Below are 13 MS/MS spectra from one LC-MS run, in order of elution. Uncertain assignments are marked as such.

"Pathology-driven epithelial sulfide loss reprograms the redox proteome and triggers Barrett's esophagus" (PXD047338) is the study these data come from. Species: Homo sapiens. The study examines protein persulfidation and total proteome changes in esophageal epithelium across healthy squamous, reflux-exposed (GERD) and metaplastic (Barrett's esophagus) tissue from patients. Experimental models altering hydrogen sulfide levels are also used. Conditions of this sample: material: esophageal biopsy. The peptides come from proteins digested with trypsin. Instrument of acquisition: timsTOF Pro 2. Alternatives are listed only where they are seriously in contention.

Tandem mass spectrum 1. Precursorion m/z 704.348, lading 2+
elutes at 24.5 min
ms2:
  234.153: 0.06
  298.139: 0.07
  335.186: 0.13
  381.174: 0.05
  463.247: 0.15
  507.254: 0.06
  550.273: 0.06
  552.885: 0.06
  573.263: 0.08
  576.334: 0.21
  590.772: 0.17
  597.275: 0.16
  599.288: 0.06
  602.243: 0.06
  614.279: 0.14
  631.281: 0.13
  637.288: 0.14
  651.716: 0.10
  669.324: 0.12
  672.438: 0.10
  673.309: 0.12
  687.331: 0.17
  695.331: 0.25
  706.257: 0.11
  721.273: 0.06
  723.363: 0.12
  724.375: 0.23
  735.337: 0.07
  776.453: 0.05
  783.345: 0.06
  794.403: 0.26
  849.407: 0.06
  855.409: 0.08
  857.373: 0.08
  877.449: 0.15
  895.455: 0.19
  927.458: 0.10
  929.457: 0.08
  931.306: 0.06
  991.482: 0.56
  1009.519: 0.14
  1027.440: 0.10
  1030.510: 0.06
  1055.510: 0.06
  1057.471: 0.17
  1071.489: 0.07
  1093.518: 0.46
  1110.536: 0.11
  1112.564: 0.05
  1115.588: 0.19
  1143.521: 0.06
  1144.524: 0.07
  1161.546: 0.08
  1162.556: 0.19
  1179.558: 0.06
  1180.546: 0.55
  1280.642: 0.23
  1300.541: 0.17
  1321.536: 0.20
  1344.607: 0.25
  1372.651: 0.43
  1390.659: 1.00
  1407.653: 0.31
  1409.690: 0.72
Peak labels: -
Assignment: no confident match

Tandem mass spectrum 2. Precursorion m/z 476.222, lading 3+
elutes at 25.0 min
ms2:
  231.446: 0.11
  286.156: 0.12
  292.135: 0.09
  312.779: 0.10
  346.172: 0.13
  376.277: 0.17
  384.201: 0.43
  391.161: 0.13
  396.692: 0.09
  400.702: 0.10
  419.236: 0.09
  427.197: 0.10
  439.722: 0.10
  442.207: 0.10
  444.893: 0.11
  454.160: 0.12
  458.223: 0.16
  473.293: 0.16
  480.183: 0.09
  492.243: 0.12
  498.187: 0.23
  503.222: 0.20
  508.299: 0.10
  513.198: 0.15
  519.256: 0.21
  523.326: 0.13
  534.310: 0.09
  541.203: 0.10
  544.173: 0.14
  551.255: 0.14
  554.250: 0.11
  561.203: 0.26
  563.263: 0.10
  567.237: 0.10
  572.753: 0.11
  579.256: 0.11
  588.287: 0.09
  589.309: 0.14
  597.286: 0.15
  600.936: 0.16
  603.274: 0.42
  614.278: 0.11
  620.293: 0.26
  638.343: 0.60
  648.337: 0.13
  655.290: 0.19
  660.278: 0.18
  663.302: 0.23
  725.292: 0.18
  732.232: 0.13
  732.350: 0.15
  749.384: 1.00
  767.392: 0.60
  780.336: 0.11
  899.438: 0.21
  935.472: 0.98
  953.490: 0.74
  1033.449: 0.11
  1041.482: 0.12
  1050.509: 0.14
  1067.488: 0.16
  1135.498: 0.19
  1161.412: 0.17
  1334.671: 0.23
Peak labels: 523.326 [y4], 638.343 [y5], 767.392 [y6], 384.201 [y6++], 953.490 [y8], 1050.509 [y9], 663.302 [y11++], 561.203 [b5], 660.278 [b6], 749.384 [y6-H2O], 935.472 [y8-H2O], 544.173 [b5-NH3], 492.243 [int. DFKT]
Assignment: TM[Oxidation]QD[Dehydrated]SVEDFKTK, probability 65%; or TM[Oxidation]QDS[Dehydrated]VEDFKTK, probability 20%

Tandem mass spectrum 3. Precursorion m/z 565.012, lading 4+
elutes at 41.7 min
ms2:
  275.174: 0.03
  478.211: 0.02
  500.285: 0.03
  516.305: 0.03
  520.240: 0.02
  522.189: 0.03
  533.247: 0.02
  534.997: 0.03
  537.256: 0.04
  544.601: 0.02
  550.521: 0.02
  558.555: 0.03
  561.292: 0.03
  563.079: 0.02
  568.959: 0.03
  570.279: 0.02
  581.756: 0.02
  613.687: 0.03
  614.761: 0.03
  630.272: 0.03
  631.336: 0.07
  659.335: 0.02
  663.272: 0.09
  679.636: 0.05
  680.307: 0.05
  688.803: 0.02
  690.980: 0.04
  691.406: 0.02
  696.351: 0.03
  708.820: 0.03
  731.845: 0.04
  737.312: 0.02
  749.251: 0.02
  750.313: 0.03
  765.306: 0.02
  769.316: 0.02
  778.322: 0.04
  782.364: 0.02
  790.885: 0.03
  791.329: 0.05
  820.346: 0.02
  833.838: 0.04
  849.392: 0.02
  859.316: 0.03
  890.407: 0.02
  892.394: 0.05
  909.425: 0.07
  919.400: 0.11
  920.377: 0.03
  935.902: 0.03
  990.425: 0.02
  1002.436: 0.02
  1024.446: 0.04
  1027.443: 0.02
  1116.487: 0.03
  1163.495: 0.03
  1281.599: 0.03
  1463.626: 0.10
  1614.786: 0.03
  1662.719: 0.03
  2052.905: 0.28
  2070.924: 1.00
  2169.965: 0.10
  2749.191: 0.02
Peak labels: 275.174 [y2], 516.305 [y4], 631.336 [y5], 909.425 [y7], 1024.446 [y8], 2070.924 [y16], 690.980 [y16+++], 2169.965 [y17], 1463.626 [b12], 892.394 [y7-NH3], 2052.905 [y16-H2O], 1027.443 [y16-NH3++], 520.240 [int. YDQL]
Assignment: SVEDRFDQQKN[Deamidated]DYDQLQK, probability 85%

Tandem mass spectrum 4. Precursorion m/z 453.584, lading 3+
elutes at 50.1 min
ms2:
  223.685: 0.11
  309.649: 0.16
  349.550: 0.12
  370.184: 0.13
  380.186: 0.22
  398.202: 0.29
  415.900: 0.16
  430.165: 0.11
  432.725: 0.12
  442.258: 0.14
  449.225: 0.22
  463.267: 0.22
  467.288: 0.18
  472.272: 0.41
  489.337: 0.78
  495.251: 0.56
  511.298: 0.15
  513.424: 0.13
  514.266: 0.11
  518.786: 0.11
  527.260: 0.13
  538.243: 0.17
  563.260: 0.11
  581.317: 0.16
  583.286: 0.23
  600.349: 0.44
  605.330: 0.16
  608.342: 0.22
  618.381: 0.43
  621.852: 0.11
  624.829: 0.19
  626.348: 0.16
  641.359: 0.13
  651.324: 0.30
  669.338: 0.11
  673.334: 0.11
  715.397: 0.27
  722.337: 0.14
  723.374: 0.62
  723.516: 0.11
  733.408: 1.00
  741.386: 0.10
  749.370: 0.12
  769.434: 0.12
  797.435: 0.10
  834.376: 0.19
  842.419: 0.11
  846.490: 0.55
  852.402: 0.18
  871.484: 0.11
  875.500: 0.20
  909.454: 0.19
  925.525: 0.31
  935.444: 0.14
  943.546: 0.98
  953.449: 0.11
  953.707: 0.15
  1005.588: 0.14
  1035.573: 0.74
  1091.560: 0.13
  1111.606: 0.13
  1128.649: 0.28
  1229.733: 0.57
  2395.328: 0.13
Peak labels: 489.337 [y4], 618.381 [y5], 733.408 [y6], 846.490 [y7], 943.546 [y8], 472.272 [y8++], 1128.649 [y10], 626.348 [b6], 741.386 [b7], 715.397 [y6-H2O], 925.525 [y8-H2O], 463.267 [y8-H2O++], 398.202 [b4-H2O], 495.251 [b5-H2O], 608.342 [b6-H2O], 723.374 [b7-H2O], 852.402 [b8-H2O], 953.449 [b9-H2O]
Assignment: ETGKPLDETLKK, probability 99%

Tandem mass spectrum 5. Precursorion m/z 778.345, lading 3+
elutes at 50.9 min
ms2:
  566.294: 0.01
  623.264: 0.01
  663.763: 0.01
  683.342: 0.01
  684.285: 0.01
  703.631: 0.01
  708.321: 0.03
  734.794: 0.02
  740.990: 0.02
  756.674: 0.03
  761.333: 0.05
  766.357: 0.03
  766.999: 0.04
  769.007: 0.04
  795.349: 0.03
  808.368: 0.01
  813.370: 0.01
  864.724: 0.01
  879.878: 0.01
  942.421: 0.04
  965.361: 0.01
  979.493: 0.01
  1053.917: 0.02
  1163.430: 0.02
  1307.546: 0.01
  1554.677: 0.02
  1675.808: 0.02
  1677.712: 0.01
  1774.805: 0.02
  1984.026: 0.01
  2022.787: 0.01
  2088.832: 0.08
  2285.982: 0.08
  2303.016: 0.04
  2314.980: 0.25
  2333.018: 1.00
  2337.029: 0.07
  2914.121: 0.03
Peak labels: 708.321 [y7], 795.349 [y8], 942.421 [y9], 1053.917 [y20++], 2088.832 [y20-H2O], 623.264 [b12-H2O++], 761.333 [b14-NH3++]
Assignment: LLEGEDAHLSSSQFSSGSQSSR with an aluminium ion in place of three protons (+23.958 Da) (unlocalised), probability 40%

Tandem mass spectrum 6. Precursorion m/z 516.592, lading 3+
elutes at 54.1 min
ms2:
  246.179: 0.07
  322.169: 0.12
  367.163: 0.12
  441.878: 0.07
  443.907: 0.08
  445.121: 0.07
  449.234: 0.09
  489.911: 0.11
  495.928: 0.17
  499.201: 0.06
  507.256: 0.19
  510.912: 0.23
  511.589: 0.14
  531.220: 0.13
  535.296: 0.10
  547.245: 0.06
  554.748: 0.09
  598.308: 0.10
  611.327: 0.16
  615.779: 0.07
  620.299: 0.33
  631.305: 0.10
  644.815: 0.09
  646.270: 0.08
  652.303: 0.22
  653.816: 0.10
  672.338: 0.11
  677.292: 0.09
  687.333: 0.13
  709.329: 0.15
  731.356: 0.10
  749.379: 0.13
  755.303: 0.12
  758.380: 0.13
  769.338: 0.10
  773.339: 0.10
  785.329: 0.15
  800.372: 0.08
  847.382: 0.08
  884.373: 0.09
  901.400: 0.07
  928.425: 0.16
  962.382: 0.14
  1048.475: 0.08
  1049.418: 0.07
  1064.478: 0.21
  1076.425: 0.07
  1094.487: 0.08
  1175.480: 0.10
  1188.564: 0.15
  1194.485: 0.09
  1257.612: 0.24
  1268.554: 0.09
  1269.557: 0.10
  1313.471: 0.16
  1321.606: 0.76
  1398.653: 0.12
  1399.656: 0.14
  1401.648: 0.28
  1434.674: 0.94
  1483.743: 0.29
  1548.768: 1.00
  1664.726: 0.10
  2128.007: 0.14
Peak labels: 246.179 [y2], 507.256 [y4], 773.339 [y6], 901.400 [y7], 1064.478 [y8], 1321.606 [y10], 1434.674 [y11], 928.425 [b7], 1188.564 [b9], 1401.648 [b11], 884.373 [y7-NH3], 1175.480 [y9-H2O], 652.303 [y10-H2O++], 709.329 [y11-NH3++], 510.912 [parent-NH3+++]
Assignment: LLKEYQELM[Oxidation]NVK, carrying an aluminium ion in place of three protons (+23.958 Da) at an undetermined site, probability 90%

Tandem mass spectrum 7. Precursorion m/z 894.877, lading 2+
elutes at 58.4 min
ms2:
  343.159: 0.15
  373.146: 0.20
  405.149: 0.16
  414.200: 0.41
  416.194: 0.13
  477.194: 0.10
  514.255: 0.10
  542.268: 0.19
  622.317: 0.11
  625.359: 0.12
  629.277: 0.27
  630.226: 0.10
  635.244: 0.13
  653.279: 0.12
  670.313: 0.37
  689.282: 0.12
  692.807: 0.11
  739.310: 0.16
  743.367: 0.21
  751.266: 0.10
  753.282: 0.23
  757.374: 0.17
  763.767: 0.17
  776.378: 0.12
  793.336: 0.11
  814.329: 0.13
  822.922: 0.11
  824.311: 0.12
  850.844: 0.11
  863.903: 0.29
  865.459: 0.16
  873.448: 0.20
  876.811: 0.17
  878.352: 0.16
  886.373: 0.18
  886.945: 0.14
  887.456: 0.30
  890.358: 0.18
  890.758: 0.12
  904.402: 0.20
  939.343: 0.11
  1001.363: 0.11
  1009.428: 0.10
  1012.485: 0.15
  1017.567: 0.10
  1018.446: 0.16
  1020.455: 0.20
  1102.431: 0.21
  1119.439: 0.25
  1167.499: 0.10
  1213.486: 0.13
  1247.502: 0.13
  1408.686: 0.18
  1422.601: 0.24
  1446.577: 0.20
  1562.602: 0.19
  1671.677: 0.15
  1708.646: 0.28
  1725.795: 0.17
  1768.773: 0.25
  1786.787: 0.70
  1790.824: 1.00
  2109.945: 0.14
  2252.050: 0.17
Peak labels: 1119.439 [y9], 1247.502 [y10], 1446.577 [y12], 343.159 [b3], 414.200 [b4], 670.313 [b6], 904.402 [b8], 1018.446 [b9], 1422.601 [b12], 753.282 [y6-H2O], 1102.431 [y9-NH3], 653.279 [b6-NH3], 886.373 [parent-NH3++]
Assignment: DNLAQQSFNM[Oxidation]EQANY, probability 99%

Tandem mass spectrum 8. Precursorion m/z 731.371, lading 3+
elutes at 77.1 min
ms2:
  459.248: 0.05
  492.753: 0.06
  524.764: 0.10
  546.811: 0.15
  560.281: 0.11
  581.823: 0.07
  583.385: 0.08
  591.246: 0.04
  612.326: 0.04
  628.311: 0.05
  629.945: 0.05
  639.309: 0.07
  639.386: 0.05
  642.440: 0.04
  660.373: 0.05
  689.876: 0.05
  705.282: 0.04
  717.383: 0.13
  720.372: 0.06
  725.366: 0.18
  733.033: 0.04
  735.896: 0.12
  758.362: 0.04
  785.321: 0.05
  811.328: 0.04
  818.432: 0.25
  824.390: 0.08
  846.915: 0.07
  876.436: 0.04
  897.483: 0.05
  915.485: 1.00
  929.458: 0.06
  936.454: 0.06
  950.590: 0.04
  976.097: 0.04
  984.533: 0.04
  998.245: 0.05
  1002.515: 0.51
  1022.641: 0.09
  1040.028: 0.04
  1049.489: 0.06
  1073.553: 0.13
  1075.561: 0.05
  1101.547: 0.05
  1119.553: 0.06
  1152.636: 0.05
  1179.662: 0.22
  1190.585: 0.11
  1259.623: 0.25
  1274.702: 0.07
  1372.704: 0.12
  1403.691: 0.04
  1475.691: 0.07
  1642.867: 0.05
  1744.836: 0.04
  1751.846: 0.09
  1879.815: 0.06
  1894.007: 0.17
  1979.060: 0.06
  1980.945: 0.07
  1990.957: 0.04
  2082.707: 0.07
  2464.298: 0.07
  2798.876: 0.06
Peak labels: 660.373 [y6], 717.383 [y7], 818.432 [y8], 915.485 [y9], 1002.515 [y10], 1073.553 [y11], 583.385 [b5], 524.764 [b10++], 1119.553 [b11], 560.281 [b11++], 1190.585 [b12], 639.309 [b13++], 1475.691 [b15], 897.483 [y9-H2O], 492.753 [y10-H2O++], 1894.007 [y20-H3PO4], 1101.547 [b11-H2O], 546.811 [b12-H3PO4++], 1179.662 [b13-H3PO4], 1259.623 [b13-H2O], 758.362 [b16-NH3++], 725.366 [parent-H2O+++]
Assignment: TVIRLPSGS[Phospho]GAASPTGSAVDIR, probability 45%; or TVIRLPS[Phospho]GSGAASPTGSAVDIR, probability 45%

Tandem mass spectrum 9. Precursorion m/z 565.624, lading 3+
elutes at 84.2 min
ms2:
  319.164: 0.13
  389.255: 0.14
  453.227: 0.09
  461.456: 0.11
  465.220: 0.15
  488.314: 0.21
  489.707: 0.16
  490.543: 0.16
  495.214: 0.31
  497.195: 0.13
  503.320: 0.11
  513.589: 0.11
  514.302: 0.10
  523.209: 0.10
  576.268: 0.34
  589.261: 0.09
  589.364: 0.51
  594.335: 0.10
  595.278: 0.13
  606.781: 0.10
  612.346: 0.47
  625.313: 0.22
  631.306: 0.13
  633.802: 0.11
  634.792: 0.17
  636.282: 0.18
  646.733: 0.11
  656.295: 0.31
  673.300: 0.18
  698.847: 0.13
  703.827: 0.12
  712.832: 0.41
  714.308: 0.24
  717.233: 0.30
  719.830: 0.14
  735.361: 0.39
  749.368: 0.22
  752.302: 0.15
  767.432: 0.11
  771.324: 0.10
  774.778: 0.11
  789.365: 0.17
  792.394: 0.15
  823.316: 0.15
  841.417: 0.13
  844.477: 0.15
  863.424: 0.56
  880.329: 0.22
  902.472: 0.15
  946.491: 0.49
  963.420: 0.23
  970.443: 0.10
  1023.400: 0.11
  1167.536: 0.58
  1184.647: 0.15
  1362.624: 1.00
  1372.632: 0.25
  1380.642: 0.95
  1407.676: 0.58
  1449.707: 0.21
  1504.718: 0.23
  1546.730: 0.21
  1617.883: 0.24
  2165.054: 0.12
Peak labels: 389.255 [y3], 488.314 [y4], 589.364 [y5], 946.491 [y9], 636.282 [b6], 749.368 [b7], 863.424 [b9], 1407.676 [b14], 789.365 [b8-NH3]
Assignment: ILNVGDIGGNETVTLR with an aluminium ion in place of three protons (+23.958 Da) (unlocalised), probability 40%

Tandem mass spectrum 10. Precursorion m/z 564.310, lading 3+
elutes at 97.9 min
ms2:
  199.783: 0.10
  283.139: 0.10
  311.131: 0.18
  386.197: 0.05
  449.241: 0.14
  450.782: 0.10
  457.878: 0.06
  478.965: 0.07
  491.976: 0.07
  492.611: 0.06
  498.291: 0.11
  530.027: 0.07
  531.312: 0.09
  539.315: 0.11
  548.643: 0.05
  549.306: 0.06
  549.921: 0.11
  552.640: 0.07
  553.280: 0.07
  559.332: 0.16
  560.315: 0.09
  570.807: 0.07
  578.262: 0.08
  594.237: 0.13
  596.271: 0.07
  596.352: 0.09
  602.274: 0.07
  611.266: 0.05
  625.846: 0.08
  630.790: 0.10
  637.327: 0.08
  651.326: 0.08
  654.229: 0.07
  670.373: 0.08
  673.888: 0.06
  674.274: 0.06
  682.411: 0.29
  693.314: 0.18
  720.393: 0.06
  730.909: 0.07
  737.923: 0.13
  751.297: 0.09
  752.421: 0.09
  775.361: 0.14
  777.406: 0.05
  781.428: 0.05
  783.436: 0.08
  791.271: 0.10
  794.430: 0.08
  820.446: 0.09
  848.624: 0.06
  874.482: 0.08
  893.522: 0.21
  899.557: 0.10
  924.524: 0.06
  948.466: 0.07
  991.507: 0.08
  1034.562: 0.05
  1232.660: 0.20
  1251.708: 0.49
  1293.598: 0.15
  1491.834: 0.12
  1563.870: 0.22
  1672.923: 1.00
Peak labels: 899.557 [y9], 625.846 [y12++], 1491.834 [y14], 594.237 [b5], 693.314 [b6], 673.888 [y13-NH3++], 311.131 [b3-NH3], 775.361 [b7-NH3]
Assignment: QAQIEVVPSASALIIK with an aluminium ion in place of three protons (+23.958 Da); the site is not settled, probability 30%

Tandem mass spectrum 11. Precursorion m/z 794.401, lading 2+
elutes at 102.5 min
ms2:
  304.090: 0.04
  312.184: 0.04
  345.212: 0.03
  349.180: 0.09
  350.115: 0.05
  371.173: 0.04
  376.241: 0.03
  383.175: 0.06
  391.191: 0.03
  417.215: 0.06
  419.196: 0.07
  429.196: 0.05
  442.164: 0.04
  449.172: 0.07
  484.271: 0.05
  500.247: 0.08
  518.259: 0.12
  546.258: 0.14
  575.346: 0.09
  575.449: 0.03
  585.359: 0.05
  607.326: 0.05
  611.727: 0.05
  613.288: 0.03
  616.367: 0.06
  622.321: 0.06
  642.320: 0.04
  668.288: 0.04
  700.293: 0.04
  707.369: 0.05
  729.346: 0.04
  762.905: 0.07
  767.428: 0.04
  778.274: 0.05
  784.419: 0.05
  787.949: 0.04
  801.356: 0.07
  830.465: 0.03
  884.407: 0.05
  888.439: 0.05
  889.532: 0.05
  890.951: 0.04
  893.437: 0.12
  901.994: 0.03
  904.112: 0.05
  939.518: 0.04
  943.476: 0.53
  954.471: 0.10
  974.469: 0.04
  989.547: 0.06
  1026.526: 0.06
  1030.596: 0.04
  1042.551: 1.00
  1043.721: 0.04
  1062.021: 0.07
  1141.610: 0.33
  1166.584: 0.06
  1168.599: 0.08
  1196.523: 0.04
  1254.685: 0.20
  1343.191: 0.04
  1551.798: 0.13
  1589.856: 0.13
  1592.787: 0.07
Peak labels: 349.180 [y3], 575.346 [y5], 943.476 [y9], 1042.551 [y10], 1141.610 [y11], 1254.685 [y12], 546.258 [b5], 518.259 [a5], 417.215 [int. GM[Oxidation]LV]
Assignment: EGM[Oxidation]LVVN[Ammonia-loss]GVDLLSSR, probability 35%

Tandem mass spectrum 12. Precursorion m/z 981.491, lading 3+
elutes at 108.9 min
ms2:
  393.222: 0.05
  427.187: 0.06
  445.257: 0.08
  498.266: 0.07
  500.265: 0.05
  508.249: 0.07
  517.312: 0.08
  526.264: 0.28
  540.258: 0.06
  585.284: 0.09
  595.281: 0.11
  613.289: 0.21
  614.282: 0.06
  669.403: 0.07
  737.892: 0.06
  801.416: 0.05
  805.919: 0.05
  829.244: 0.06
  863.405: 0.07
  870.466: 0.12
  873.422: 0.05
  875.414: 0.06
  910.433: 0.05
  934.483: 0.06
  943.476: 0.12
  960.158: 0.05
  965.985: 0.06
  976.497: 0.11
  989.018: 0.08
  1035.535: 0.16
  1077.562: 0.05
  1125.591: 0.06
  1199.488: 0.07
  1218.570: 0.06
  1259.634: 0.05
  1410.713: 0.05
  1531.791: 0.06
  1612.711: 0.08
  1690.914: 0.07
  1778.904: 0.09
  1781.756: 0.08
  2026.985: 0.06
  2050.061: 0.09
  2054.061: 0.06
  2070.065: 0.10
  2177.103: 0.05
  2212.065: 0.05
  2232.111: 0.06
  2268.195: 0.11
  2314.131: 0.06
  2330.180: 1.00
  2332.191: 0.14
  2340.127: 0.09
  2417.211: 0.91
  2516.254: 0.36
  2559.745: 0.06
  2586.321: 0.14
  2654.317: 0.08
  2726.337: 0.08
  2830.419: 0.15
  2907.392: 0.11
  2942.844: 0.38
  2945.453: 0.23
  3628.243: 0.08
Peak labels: 393.222 [y3], 805.919 [y15++], 2070.065 [y19], 1035.535 [y19++], 2330.180 [y21], 2417.211 [y22], 2516.254 [y23], 943.476 [y27+++], 427.187 [b6], 526.264 [b7], 613.289 [b8], 873.422 [b10], 1218.570 [b13], 508.249 [b7-H2O], 595.281 [b8-H2O], 498.266 [a7], 960.158 [parent-CH4SO+++]
Assignment: GGPGSAVSPYPTFNPSSDVAALHK[Formyl]AIM[Oxidation]VK, probability 30%

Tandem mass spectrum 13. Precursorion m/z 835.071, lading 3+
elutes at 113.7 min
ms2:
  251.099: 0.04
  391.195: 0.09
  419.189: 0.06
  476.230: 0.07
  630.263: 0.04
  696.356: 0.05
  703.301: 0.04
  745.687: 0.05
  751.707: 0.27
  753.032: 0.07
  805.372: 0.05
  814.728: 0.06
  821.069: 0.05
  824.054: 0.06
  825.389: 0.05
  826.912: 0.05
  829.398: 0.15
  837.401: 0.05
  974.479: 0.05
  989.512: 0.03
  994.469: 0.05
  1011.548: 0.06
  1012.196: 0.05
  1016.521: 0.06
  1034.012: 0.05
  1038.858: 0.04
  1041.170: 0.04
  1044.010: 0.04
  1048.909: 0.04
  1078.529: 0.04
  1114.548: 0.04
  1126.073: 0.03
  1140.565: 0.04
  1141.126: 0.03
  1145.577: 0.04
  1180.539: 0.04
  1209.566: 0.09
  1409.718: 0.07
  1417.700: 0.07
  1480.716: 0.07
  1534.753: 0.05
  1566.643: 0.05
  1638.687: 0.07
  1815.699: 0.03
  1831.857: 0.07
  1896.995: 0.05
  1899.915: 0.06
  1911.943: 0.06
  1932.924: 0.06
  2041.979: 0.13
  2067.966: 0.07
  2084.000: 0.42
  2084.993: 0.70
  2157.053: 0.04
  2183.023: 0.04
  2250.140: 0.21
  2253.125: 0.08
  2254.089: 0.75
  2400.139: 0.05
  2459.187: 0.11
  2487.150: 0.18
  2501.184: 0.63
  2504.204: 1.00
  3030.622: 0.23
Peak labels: -
Assignment: no reliable match